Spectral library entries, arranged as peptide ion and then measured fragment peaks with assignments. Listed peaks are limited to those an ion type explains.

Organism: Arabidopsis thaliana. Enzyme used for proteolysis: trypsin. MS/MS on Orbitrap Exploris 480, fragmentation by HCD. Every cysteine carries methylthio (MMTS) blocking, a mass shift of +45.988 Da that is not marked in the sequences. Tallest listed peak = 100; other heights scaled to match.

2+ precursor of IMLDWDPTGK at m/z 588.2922
```text
(1062.495;18) (y9)
(931.455;57) (y8)
(913.442;2) (y8-H2O)
(818.370;35) (y7)
(800.359;2) (y7-H2O)
(703.343;26) (y6)
(530.226;6) (internal LDWD)
(517.263;14) (y5)
(499.253;2) (y5-H2O)
(417.142;2) (internal DWD)
(402.236;89) (y4)
(384.226;11) (y4-H2O)
(360.160;5) (internal MLD)
(305.183;6) (y3)
(302.115;5) (internal DW)
(256.130;2) (internal PTG)
(245.133;33) (b2)
(229.119;5) (internal LD)
(217.138;100) (a2)
(204.135;10) (y2)
(201.124;5) (internal LD-CO)
(199.108;3) (internal PT)
(171.113;2) (internal PT-CO)
(159.092;5) (immonium W)
(147.113;6) (y1)
(130.087;3) (y1-NH3)
(129.103;7) (y1-H2O)
```
Posterior probability: 0.99

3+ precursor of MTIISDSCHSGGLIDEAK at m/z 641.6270
```text
(1464.616;24) (y14)
(1360.565;12) (y13-NH3)
(1262.552;11) (y12)
(1176.531;12) (y11 iso1)
(1175.529;11) (y11)
(1026.527;22) (y10)
(896.921;16) (y17++ iso1)
(896.423;11) (y17++)
(889.465;48) (y9)
(802.433;34) (y8)
(789.350;60) (y15++)
(732.810;100) (y14++)
(723.807;19) (y14-H2O++)
(689.301;15) (y13++)
(631.784;12) (y12++)
(575.310;9) (y5)
(513.766;10) (y10++)
(462.221;24) (y4)
(347.194;17) (y3)
(329.182;18) (y3-H2O)
(328.170;50) (b3-H2O)
(245.078;16) (internal DE)
(237.036;9) (internal SC)
(233.096;70) (b2)
(227.176;11) (internal II)
(218.151;48) (y2)
(215.140;25) (internal TI)
(215.086;64) (b2-H2O)
(205.101;60) (a2)
(201.124;9) (y2-NH3)
(199.181;39) (internal II-CO)
(197.128;10) (internal TI-H2O)
(187.145;42) (internal TI-CO)
(147.113;50) (y1)
(130.087;29) (y1-NH3)
(129.103;54) (y1-H2O)
```
Posterior probability: 0.99

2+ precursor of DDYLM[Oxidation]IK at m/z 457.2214
```text
(798.409;3) (y6)
(734.408;4) (y6-CH4SO)
(683.381;30) (y5)
(619.382;27) (y5-CH4SO)
(539.217;2) (internal DYLM[Oxidation])
(537.274;1) (internal YLM[Oxidation]I)
(520.317;49) (y4)
(489.198;1) (b4-H2O)
(424.191;13) (internal YLM[Oxidation])
(407.233;38) (y3)
(394.125;4) (b3)
(392.181;2) (internal DYL)
(376.114;1) (b3-H2O)
(374.211;3) (internal LM[Oxidation]I)
(343.234;15) (y3-CH4SO)
(342.194;4) (y5++)
(279.098;2) (internal DY)
(277.155;5) (internal YL)
(261.127;12) (internal LM[Oxidation])
(260.198;19) (y2)
(251.103;10) (internal DY-CO)
(249.160;5) (internal YL-CO)
(242.187;2) (y2-H2O)
(233.132;7) (internal LM[Oxidation]-CO)
(231.062;23) (b2)
(213.051;1) (b2-H2O)
(203.067;39) (a2)
(147.113;20) (y1)
(136.076;100) (immonium Y)
(130.087;10) (y1-NH3)
(129.102;13) (y1-H2O)
```
Posterior probability: 0.99

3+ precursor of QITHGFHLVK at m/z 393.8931
```text
(804.383;27) (b7-NH3)
(803.396;11) (b7-H2O)
(700.415;23) (y6)
(667.324;16) (b6-NH3)
(666.340;11) (b6-H2O)
(520.253;11) (b5-NH3)
(519.268;8) (b5-H2O)
(496.326;10) (y4)
(479.215;10) (internal HGFH)
(469.766;15) (y8++)
(459.239;10) (b8-NH3++)
(455.242;10) (internal GFHL)
(419.241;34) (y7++)
(402.697;33) (b7-NH3++)
(402.202;48) (b7-H2O++)
(387.890;24) (prec-H2O+++)
(359.266;15) (y3)
(350.712;18) (y6++)
(342.158;17) (internal HGF)
(313.513;8) (y8+++)
(251.151;8) (internal HL)
(248.667;10) (y4++)
(246.182;22) (y2)
(239.115;13) (internal TH)
(231.628;11) (b4-H2O++)
(225.124;7) (b2-NH3)
(214.156;15) (a2)
(195.089;7) (internal HG)
(147.113;100) (y1)
(130.087;76) (y1-NH3)
(129.103;74) (y1-H2O)
(120.081;13) (immonium F)
```
Posterior probability: 0.99